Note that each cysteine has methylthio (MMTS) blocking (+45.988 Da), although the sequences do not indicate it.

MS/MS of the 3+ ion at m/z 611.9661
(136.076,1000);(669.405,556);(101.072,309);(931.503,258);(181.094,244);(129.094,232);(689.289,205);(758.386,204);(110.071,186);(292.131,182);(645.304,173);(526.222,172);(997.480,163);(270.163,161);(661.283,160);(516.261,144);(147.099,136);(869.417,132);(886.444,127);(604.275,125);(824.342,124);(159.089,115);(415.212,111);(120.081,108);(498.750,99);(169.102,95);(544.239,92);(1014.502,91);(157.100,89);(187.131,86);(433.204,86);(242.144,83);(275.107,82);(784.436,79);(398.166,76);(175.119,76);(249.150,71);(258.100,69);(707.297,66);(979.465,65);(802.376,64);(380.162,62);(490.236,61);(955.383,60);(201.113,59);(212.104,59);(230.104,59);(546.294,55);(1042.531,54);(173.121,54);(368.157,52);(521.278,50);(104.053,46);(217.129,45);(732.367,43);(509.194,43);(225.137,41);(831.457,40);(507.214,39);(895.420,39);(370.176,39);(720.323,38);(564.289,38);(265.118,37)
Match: QGTQEYIQQLETHMK 99%
Modifications: none | Chemical formula: C78H124N22O27S | Monoisotopic mass: 1832.8727 Da | Intensity explained: 45% | Cleavages seen: 8 of 14 | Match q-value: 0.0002 | Protein: Enhancer of mRNA-decapping protein 4 (EDC4, A0A1D5P1Q3) | Position in protein: 1145-1159
Matched peaks: {"y3": 415.212, "y4": 516.261, "y5": 645.304, "y6": 758.386, "y7": 886.444, "y8": 1014.502, "y9++": 564.289, "b5": 544.239, "b6": 707.297, "y7-NH3": 869.417, "y8-NH3": 997.480, "y8-H2O++": 498.750, "b4-NH3": 398.166, "b5-H2O": 526.222, "b6-H2O": 689.289, "b7-H2O": 802.376, "a1": 101.072, "int. ETH": 368.157, "immonium M": 104.053, "immonium H": 110.071, "immonium Y": 136.076}

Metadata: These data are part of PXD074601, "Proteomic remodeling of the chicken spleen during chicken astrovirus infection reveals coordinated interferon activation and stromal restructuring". Sample source (organism): Gallus gallus. Conditions of this sample: strain: specific-pathogen-free White Leghorn; material: spleen; time: 4 days post-infection. Enzyme used for proteolysis: trypsin. The instrument in this experiment was Q Exactive.